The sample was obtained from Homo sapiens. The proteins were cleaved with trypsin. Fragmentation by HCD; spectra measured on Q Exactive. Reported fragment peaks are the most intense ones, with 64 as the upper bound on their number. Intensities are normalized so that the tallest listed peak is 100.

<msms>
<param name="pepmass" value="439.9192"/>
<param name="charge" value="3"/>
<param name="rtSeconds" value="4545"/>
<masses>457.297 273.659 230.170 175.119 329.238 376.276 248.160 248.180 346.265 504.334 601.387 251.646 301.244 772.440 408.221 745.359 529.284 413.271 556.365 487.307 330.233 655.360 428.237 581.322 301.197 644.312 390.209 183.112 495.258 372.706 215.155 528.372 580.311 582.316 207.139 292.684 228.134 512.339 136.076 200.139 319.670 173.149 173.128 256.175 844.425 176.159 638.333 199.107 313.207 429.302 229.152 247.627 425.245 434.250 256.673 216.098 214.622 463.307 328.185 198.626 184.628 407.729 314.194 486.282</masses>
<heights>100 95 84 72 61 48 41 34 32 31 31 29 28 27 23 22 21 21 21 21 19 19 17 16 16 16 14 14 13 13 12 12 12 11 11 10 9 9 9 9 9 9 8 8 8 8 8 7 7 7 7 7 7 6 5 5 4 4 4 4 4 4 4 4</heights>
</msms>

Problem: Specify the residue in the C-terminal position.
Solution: Arginine (R).

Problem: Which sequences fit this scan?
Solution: [TMT6plex]-VQVTDTNRR
Estimated confidence: confident
Alternatives: -

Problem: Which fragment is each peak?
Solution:
- 175.119: y(1)+
- 200.139: int QV-CO
- 214.622: y(3)-NH3++
- 216.098: int TN
- 228.134: int QV
- 230.170: cleaved tag
- 273.659: y(4)++
- 301.244: a(1)+
- 313.207: y(2)-H2O+
- 314.194: y(2)-NH3+
- 329.238: b(1)+
- 428.237: y(3)-NH3+
- 429.302: a(2)+
- 457.297: b(2)+
- 495.258: y(8)++
- 528.372: a(3)+
- 529.284: y(4)-NH3+
- 556.365: b(3)+
- 644.312: y(5)-NH3+
- 745.359: y(6)-NH3+
- 772.440: b(5)+
- 844.425: y(7)-NH3+

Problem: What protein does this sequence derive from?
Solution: Exocyst complex component 6 (EXOC6, Q8TAG9), residues 92 to 100.